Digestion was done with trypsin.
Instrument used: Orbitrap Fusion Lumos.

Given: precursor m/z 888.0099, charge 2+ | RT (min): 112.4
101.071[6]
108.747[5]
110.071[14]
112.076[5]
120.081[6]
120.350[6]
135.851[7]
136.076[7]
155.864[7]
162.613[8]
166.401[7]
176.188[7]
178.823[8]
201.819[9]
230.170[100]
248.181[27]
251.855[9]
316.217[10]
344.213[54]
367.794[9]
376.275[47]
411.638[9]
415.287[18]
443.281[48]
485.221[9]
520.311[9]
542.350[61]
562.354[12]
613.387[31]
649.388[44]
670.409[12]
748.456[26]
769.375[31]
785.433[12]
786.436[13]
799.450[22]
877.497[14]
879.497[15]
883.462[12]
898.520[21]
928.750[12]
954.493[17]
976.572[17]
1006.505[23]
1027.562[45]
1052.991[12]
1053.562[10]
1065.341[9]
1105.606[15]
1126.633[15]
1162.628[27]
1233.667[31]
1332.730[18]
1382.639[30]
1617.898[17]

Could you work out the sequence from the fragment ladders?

The precursor's neutral mass is 1774.005 Da, given m/z 888.0099 and charge 2+.

With water plus a proton (19.018) as the starting point, the y ladder from the C-terminus reads:
y1 376.275: +357.257 = K(+229.16)
y2 562.354: +186.079 = W
y3 649.388: +87.034 = S
y4 748.456: +99.068 = V
y5 877.497: +129.041 = E
y6 976.572: +99.075 = V
y7 1105.606: +129.034 = E
y8 1162.628: +57.022 = G
y9 1233.667: +71.039 = A
y10 1332.730: +99.063 = V
From the final y ion to the whole peptide (MH+): 442.28 = possibly G + R, or N + V, after taking off the terminal +229.16

Starting from a proton (1.007), the b series reads from the N-terminus:
b1 344.213: +343.206 = N with the terminal +229.16
b2 443.281: +99.068 = V
b3 542.350: +99.069 = V
b4 613.387: +71.037 = A
b5 670.409: +57.022 = G
b6 799.450: +129.041 = E
b7 898.520: +99.070 = V
b8 1027.562: +129.042 = E
b9 1126.633: +99.071 = V
Final b -> MH+ less water: 630.37 = residues left unassigned

matched_peptide = [+229.1629]-NVVAGEVEVSWK[+229.1629]; calculated_mass = 1774.003 Da.

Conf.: 99%
Identified fragments:
* 230.170 = intact tag
* 542.350 = b3
* 344.213 = b1
* 443.281 = b2
* 376.275 = y1
* 1027.562 = b8
* 649.388 = y3
* 1233.667 = y9
* 613.387 = b4
* 1162.628 = y8
* 748.456 = y4
* 799.450 = b6
* 898.520 = b7
* 415.287 = a2
* 1332.730 = y10
* 976.572 = y6
* 1126.633 = b9
* 879.497 = p-NH3++
* 1105.606 = y7
* 877.497 = y5
* 670.409 = b5
* 562.354 = y2
* 316.217 = a1